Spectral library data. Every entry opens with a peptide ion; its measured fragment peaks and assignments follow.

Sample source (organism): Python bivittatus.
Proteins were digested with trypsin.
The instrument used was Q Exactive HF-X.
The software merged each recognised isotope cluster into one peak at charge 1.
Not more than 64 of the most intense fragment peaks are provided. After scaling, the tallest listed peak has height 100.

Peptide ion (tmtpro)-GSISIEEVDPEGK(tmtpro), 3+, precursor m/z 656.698
110.07 <10.2>
120.08 <3.3>
136.08 <28.8>
173.13 <5.4> <internal-SI-CO>
175.09 <6.4>
175.12 <5.7>
183.11 <4.8> <internal-SI-H2O>
185.09 <6.1> <internal-DP-CO>
199.11 <13.8> <internal-PE-CO>
201.12 <5.3> <internal-SI>
211.11 <3.7>
213.09 <8.5> <internal-DP>
227.10 <12.0> <internal-PE>
230.17 <9.1>
233.18 <3.6>
241.08 <8.8> <internal-EE-H2O>
243.13 <6.8> <internal-IE>
259.09 <13.3> <internal-EE>
270.14 <4.4>
305.21 <10.5> <cleaved tag>
323.22 <8.2>
326.13 <3.2>
362.24 <4.2> <b1+>
388.29 <5.6>
420.24 <4.0>
449.27 <13.7> <b2+>
451.32 <21.2> <y1+>
464.23 <14.6>
505.33 <5.2>
508.34 <57.8> <y2+>
534.36 <6.5> <a3+>
548.37 <13.5>
560.30 <3.3>
562.35 <22.6> <b3+>
578.31 <17.0>
579.26 <3.5>
618.41 <9.9>
619.37 <7.5> <y3-H2O+>
621.39 <3.3> <a4+>
631.37 <47.7> <b4-H2O+>
637.38 <28.2> <y3+>
649.38 <58.4> <b4+>
676.31 <16.5>
677.31 <20.8>
692.43 <3.2>
716.43 <4.9> <y4-H2O+>
731.50 <4.3>
734.44 <100.0> <y4+>
741.37 <16.5>
744.46 <23.1> <b5-H2O+>
762.47 <27.6> <b5+>
776.38 <4.6>
824.41 <5.4>
825.41 <12.3>
842.42 <11.3>
849.46 <12.4> <y5+>
860.54 <3.8>
891.51 <32.3> <b6+>
939.44 <4.2>
1010.51 <10.3>
1020.55 <27.6> <b7+>
1026.47 <10.6>
1119.62 <3.1> <b8+>
1234.65 <12.4> <b9+>
Certainty: high, 99%

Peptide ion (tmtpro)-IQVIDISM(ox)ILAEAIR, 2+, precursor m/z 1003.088
155.07 <1.3>
175.12 <6.1> <y1+>
230.17 <2.7>
233.18 <2.2>
305.21 <6.3> <cleaved tag>
359.24 <4.4> <y3+>
390.30 <8.2> <a1+>
402.17 <1.2>
418.30 <21.4> <b1+>
546.36 <11.9> <b2+>
559.32 <1.6> <y5+>
613.33 <3.1>
617.43 <2.5> <a3+>
645.43 <11.0> <b3+>
672.40 <1.8> <y6+>
758.51 <7.0> <b4+>
785.49 <1.6> <y7+>
843.51 <1.3>
868.52 <1.3> <y8-CH4SO+>
873.54 <11.8> <b5+>
937.51 <1.2>
955.56 <4.2> <y9-CH4SO+>
962.58 <2.0>
966.54 <1.3>
986.62 <4.0> <b6+>
1019.55 <1.6> <y9+>
1055.64 <1.4> <b7-H2O+>
1068.64 <16.1> <y10-CH4SO+>
1073.65 <2.4> <b7+>
1132.64 <3.7> <y10+>
1138.68 <1.6>
1156.69 <1.2> <b8-CH4SO+>
1183.67 <8.3> <y11-CH4SO+>
1247.67 <2.2> <y11+>
1269.77 <2.7> <b9-CH4SO+>
1296.75 <10.5> <y12-CH4SO+>
1333.77 <1.4> <b9+>
1360.75 <2.6> <y12+>
1395.82 <7.1> <y13-CH4SO+>
1460.82 <1.4>
1505.86 <2.2>
1507.86 <2.7>
1524.88 <13.0>
1588.88 <3.1>
1637.96 <2.4>
1710.00 <2.7>
1713.01 <1.7>
1764.01 <3.5>
1768.03 <2.1>
1781.04 <33.4>
1785.05 <31.4>
1812.03 <3.1>
1830.02 <2.3>
1845.03 <9.4>
1849.05 <2.0>
1850.05 <4.6>
1872.09 <1.7>
1885.11 <6.2>
1899.12 <1.2>
1913.13 <1.2>
1942.17 <100.0>
1988.15 <3.1>
1990.14 <2.5>
2006.17 <29.5>
Certainty: high, 99%

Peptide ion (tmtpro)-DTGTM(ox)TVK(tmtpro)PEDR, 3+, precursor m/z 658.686
175.12 <21.8> <y1+>
230.17 <5.2>
233.18 <2.4>
262.15 <2.2>
276.22 <2.8>
290.15 <11.1> <y2+>
305.21 <3.5> <cleaved tag>
348.26 <2.0>
388.29 <2.8>
420.24 <8.6> <b1+>
499.21 <3.9> <y4-NH3+>
516.24 <12.7> <y4+>
651.36 <1.7> <a4+>
679.36 <3.0> <b4+>
927.52 <3.3>
948.54 <4.0> <y5+>
962.52 <1.7> <b7-CH4SO+>
1047.61 <5.9> <y6+>
1148.66 <2.2> <y7+>
1155.62 <4.6>
1205.68 <11.2>
1231.70 <1.9> <y8-CH4SO+>
1234.67 <2.2>
1238.69 <1.7>
1289.70 <2.8>
1330.68 <2.3>
1331.74 <1.8>
1335.69 <3.8>
1394.81 <7.8> <b8-CH4SO+>
1458.81 <4.6> <b8+>
1490.81 <13.0> <y11-CH4SO+>
1554.81 <5.5> <y11+>
1571.75 <2.1>
1580.79 <2.5>
1587.77 <1.9>
1589.77 <9.8>
1594.80 <4.7>
1597.80 <2.6>
1599.81 <5.9>
1601.81 <3.8>
1605.84 <2.3>
1617.76 <1.9>
1620.91 <3.6> <b10-CH4SO+>
1628.80 <1.7>
1677.87 <2.2>
1680.88 <3.0>
1708.89 <2.3>
1731.89 <5.8>
1735.93 <7.6> <b11-CH4SO+>
1737.91 <3.8>
1748.91 <37.7>
1753.93 <62.8>
1777.90 <4.8>
1781.92 <4.7> <b11-H2O+>
1795.89 <3.1>
1799.91 <5.8>
1812.91 <16.1>
1817.92 <22.7>
1866.02 <4.7>
1892.04 <3.3>
1910.05 <100.0>
1956.03 <3.1>
1959.02 <3.2>
1974.04 <41.4> <precursor+>
Certainty: high, 99%

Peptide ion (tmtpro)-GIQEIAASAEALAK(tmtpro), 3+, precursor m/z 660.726
157.13 <2.2> <internal-IA-CO>
159.08 <6.3> <internal-AS>
173.09 <1.2> <internal-AE-CO>
185.13 <2.4> <internal-IA>
197.13 <1.1>
201.09 <8.6> <internal-AE>
212.10 <6.5> <internal-AAS-H2O>
230.11 <2.1> <internal-AAS>
230.17 <3.5>
233.18 <1.6>
241.08 <1.5>
258.11 <1.7> <internal-QE>
272.12 <3.2> <internal-AEA>
283.14 <1.6>
288.12 <5.7> <internal-SAE>
305.21 <3.9> <cleaved tag>
314.17 <1.1> <internal-EIA>
325.19 <1.3>
341.15 <2.7>
359.16 <4.6> <internal-ASAE>
362.24 <2.0> <b1+>
388.29 <2.7>
412.18 <1.7>
422.75 <1.7>
430.19 <2.4>
450.32 <1.5>
451.32 <44.7> <y1+>
458.27 <1.3>
475.32 <9.9> <b2+>
504.35 <1.0> <y2-H2O+>
521.35 <1.8>
522.36 <57.6> <y2+>
603.38 <20.8> <b3+>
635.44 <23.0> <y3+>
704.43 <1.8> <a4+>
706.48 <13.1> <y4+>
731.42 <2.0>
732.42 <100.0> <b4+>
799.50 <2.2>
817.51 <11.2> <y5-H2O+>
827.49 <2.2> <b5-H2O+>
835.52 <7.8> <y5+>
845.50 <76.4> <b5+>
898.53 <2.5> <b6-H2O+>
906.56 <2.3> <y6+>
916.54 <75.4> <b6+>
987.58 <27.5> <b7+>
993.59 <2.3> <y7+>
1056.60 <18.8> <b8-H2O+>
1064.63 <1.0> <y8+>
1074.61 <8.9> <b8+>
1099.64 <1.9>
1127.64 <9.1> <b9-H2O+>
1256.68 <2.3> <b10-H2O+>
1274.69 <2.3> <b10+>
Certainty: high, 99%

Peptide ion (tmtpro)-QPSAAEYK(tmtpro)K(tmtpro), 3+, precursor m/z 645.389
179.17 <2.7>
230.17 <17.6>
232.18 <5.8>
233.18 <11.4>
255.11 <3.1>
255.15 <6.0>
272.17 <6.3>
305.21 <17.7> <cleaved tag>
322.24 <4.5>
323.23 <2.9>
374.26 <3.2>
388.29 <4.6>
405.28 <18.2> <a1+>
418.30 <3.8>
433.27 <75.4> <b1+>
451.32 <23.3> <y1+>
531.38 <4.9>
617.36 <5.0> <b3+>
628.40 <9.7>
688.39 <5.6> <b4+>
723.49 <3.7>
727.50 <2.8>
759.43 <5.9> <b5+>
878.50 <4.4>
879.00 <9.6>
883.62 <5.2> <y2+>
886.55 <2.7>
891.57 <2.9>
1015.59 <4.9>
1046.69 <11.0> <y3+>
1051.57 <4.0>
1085.63 <3.2>
1175.73 <6.8> <y4+>
1246.76 <5.2> <y5+>
1269.71 <2.9>
1272.72 <3.0>
1317.80 <6.4> <y6+>
1323.71 <6.2>
1326.73 <3.0>
1340.75 <4.4>
1341.75 <38.1>
1344.76 <30.3>
1404.83 <4.2> <y7+>
1483.84 <5.4> <b8+>
1501.89 <82.7> <y8+>
1540.84 <6.3>
1548.87 <4.7>
1594.85 <4.9>
1605.89 <5.1>
1611.88 <7.6>
1612.92 <3.5>
1613.88 <34.0>
1617.90 <4.2>
1618.90 <11.6>
1621.91 <5.7>
1623.92 <22.9>
1629.95 <4.5>
1641.87 <3.6>
1701.98 <7.7>
1704.99 <5.5>
1773.01 <88.9>
1777.03 <90.3>
1803.01 <4.5>
1934.15 <100.0> <precursor+>
Certainty: high, 99%

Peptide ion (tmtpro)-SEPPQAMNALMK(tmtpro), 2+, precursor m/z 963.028
110.07 <4.9>
138.06 <16.5>
168.07 <5.8>
173.15 <5.0>
175.12 <8.9>
204.09 <4.7>
226.12 <5.2> <internal-PQ>
230.17 <45.0>
233.18 <11.9>
248.19 <4.8>
305.21 <31.5> <cleaved tag>
323.17 <9.2> <internal-PPQ>
323.23 <16.7>
388.29 <11.8>
392.25 <28.6> <b1+>
418.30 <5.0>
420.24 <6.8>
436.26 <6.7>
451.32 <70.1> <y1+>
493.29 <17.1> <a2+>
503.28 <5.3> <b2-H2O+>
521.29 <87.5> <b2+>
525.25 <6.2> <internal-PPQAM>
541.19 <6.1>
548.37 <9.7>
582.36 <32.4> <y2+>
618.34 <17.5> <b3+>
639.29 <6.6> <internal-PPQAMN>
651.31 <15.4>
652.31 <28.0>
695.44 <23.6> <y3+>
710.33 <7.7>
724.41 <8.9>
766.48 <13.8> <y4+>
767.34 <6.0>
795.42 <4.8>
824.41 <5.4>
843.45 <16.4> <b5+>
880.52 <7.7> <y5+>
881.53 <8.8>
914.49 <14.2> <b6+>
954.45 <8.6>
1011.56 <17.2> <y6+>
1045.53 <12.2> <b7+>
1082.60 <17.8> <y7+>
1159.57 <15.0> <b8+>
1230.61 <26.3> <b9+>
1249.64 <31.2>
1274.61 <4.7>
1308.71 <17.0>
1343.70 <12.6> <b10+>
1387.74 <6.6> <y10-NH3+>
1404.76 <72.7> <y10+>
1475.73 <8.1>
1534.81 <4.9>
1696.89 <5.7>
1752.91 <11.7>
1764.93 <8.6>
1769.78 <13.7>
1769.94 <100.0>
1909.03 <9.7>
1925.91 <29.6>
1926.05 <93.8>
2183.09 <5.2>
Certainty: high, 99%